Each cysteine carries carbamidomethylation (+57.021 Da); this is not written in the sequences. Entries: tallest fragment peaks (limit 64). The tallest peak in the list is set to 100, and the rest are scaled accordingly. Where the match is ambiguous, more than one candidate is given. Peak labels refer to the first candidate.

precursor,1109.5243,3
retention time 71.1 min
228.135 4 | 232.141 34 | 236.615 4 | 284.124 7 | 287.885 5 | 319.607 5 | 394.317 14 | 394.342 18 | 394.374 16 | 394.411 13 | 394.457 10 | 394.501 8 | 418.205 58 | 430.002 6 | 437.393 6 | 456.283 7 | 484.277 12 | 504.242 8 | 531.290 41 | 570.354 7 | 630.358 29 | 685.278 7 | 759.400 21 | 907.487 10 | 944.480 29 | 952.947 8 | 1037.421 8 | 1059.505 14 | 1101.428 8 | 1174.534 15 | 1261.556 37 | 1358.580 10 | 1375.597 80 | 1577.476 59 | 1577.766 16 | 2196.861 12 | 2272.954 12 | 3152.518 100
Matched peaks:
- int NL, 228.135
- y(2), 232.141
- int PAD, 284.124
- y(4), 418.205
- a(5), 456.283
- b(5), 484.277
- y(5), 531.290
- y(6), 630.358
- y(7), 759.400
- b(9)-NH3, 907.487
- y(9), 944.480
- y(10), 1059.505
- y(11), 1174.534
- y(12), 1261.556
- y(13)-NH3, 1358.580
First choice: GVVDLVNNLTEPADSAENLNSDDNAEVLGEGR
P(correct): 0.90
Could also be: none
Calculated monoisotopic mass: 3325.5546 Da | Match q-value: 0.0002 | Source protein: BSD domain-containing protein (A0A3Q0KE07) | Position in protein: 8-39 | Organism: Schistosoma mansoni | Order not shown by the fragments: G1-L5, V6-N20, N24-A25, G29-E30, G31-R32

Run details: The sample was sourced from Schistosoma mansoni. Recorded for this sample: material: esophageal fragment; time: adult, 45 days after mouse infection. Digestion enzyme: trypsin.